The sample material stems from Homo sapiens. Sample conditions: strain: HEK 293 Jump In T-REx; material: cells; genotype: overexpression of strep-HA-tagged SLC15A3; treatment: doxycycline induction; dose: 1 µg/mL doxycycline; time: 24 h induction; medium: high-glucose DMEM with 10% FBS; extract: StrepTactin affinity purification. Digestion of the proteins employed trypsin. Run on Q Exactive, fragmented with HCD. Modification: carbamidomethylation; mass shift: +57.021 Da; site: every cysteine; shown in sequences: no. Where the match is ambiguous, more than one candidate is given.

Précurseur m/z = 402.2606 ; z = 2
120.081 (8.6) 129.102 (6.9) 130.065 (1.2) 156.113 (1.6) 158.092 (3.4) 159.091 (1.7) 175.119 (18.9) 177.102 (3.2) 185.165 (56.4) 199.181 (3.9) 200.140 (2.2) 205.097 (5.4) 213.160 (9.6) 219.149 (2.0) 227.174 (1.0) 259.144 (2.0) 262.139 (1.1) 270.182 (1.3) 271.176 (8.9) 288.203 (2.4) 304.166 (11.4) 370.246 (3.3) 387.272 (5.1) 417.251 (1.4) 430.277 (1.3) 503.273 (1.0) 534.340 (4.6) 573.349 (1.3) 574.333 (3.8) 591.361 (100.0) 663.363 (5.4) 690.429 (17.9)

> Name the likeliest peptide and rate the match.
LVGFVLR
Confidence: very strong
Lower-ranked matches: n/a

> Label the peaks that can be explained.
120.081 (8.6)[immonium F] 129.102 (6.9)[unassigned] 130.065 (1.2)[unassigned] 156.113 (1.6)[unassigned] 158.092 (3.4)[y1-NH3] 159.091 (1.7)[unassigned] 175.119 (18.9)[y1] 177.102 (3.2)[int(GF-CO)] 185.165 (56.4)[a2] 199.181 (3.9)[unassigned] 200.140 (2.2)[unassigned] 205.097 (5.4)[int(GF)] 213.160 (9.6)[b2] 219.149 (2.0)[unassigned] 227.174 (1.0)[unassigned] 259.144 (2.0)[unassigned] 262.139 (1.1)[unassigned] 270.182 (1.3)[b3] 271.176 (8.9)[y2-NH3] 288.203 (2.4)[y2] 304.166 (11.4)[int(VGF)] 370.246 (3.3)[y3-NH3] 387.272 (5.1)[y3] 417.251 (1.4)[b4] 430.277 (1.3)[unassigned] 503.273 (1.0)[unassigned] 534.340 (4.6)[y4] 573.349 (1.3)[unassigned] 574.333 (3.8)[y5-NH3] 591.361 (100.0)[y5] 663.363 (5.4)[unassigned] 690.429 (17.9)[y6]

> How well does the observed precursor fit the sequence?
The error is +0.2 ppm, given a calculated m/z of 402.2605.

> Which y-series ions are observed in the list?
y1, y2, y3, y4, y5 and y6.